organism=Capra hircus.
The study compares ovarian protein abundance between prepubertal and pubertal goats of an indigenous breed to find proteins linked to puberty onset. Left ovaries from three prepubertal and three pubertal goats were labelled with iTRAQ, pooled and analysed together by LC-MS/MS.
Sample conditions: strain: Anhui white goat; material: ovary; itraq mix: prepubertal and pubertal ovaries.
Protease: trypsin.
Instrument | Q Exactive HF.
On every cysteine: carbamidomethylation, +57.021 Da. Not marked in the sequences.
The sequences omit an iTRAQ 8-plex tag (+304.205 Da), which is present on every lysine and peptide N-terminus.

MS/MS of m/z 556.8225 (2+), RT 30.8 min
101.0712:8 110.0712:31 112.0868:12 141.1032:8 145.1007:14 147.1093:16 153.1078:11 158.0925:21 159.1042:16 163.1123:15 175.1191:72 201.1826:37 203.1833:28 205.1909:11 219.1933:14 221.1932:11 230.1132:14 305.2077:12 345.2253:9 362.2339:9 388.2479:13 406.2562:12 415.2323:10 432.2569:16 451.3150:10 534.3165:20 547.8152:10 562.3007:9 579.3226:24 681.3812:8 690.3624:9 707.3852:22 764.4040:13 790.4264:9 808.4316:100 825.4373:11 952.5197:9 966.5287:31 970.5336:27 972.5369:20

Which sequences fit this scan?
TQFSGLR (0.99)

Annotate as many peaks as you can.
  175.1191 y1
  345.2253 y3
  432.2569 y4
  579.3226 y5
  707.3852 y6
  406.2562 b1
  534.3165 b2
  681.3812 b3
  825.4373 b5
  158.0925 y1-17
  415.2323 y4-17
  562.3007 y5-17
  690.3624 y6-17
  547.8152 parent-18^2
  101.0712 Imm-Q
  112.0868 Imm-R-17

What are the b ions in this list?
b1, b2, b3 and b5.

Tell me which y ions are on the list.
y1, y3, y4, y5 and y6.

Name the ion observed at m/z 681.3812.
Peak at m/z 681.3812, assigned b3: the first 3 residues (TQF), charge 1+.